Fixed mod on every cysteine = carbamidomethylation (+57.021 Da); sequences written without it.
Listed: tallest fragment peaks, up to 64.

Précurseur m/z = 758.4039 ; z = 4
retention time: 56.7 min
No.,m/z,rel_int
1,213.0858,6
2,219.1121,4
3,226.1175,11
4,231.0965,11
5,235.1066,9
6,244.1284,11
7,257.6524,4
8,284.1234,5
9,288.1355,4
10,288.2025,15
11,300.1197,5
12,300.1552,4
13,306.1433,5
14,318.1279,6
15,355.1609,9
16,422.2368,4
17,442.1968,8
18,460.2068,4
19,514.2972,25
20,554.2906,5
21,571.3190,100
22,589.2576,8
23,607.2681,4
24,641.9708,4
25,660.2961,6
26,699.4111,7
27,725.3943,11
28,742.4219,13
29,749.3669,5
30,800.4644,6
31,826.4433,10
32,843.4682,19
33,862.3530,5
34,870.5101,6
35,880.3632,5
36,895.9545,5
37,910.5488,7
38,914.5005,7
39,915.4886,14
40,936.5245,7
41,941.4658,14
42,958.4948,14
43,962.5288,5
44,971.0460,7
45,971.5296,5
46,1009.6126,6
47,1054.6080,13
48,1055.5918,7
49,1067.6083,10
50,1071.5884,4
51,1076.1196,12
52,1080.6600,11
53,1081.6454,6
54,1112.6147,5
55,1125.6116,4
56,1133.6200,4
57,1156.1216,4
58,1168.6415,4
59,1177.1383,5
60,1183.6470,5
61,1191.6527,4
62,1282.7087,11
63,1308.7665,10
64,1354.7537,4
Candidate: AATESFASDPILYRPVAVALDTK(carb)GPEIR (fairly confident)
Modified residues: carbamylation on K23
Calculated mass: 3029.5822 Da
Mass error: +1.4 ppm
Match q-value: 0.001
Observed mass: 3029.586 Da
Residues the ladder does not order: A1-T3, E4-S5, P10-I11, Y13-A19, P25-E26, I27-R28
Fragment assignments:
m/z 571.3190: y5
m/z 514.2972: y4
m/z 843.4682: y7
m/z 288.2025: y2
m/z 941.4658: y8-NH3
m/z 958.4948: y8
m/z 742.4219: y6
m/z 1076.1196: y19(2+)
m/z 244.1284: b3
m/z 231.0965: int TE
m/z 226.1175: b3-H2O
m/z 725.3943: y6-NH3
m/z 826.4433: y7-NH3
m/z 1067.6083: y19-NH3(2+)
m/z 355.1609: b4-H2O
m/z 235.1066: int SF
m/z 442.1968: b5-H2O
m/z 589.2576: b6-H2O
m/z 971.0460: y17(2+)
m/z 914.5005: y16(2+)
m/z 660.2961: b7-H2O
m/z 213.0858: int DP
m/z 318.1279: int TES
m/z 306.1433: int SFA
m/z 300.1197: int SDP
m/z 880.3632: b9
m/z 962.5288: y17-NH3(2+)
m/z 862.3530: b9-H2O
m/z 284.1234: int GPE
m/z 1177.1383: y21(2+)
m/z 554.2906: y5-NH3
m/z 288.1355: int SFA-H2O
m/z 1071.5884: y9
m/z 300.1552: int ALD
m/z 219.1121: int FA
m/z 422.2368: y7(2+)
m/z 460.2068: b5
m/z 607.2681: b6
m/z 257.6524: y4(2+)
m/z 1133.6200: y20(2+)
m/z 1168.6415: y21-NH3(2+)

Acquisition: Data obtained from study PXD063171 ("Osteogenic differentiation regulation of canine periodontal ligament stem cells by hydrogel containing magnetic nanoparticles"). The sample material stems from Canis lupus lupus. Recorded for this sample: material: periodontal ligament stem cells. Digestion enzyme: trypsin. The experiment used Q Exactive as its mass spectrometer.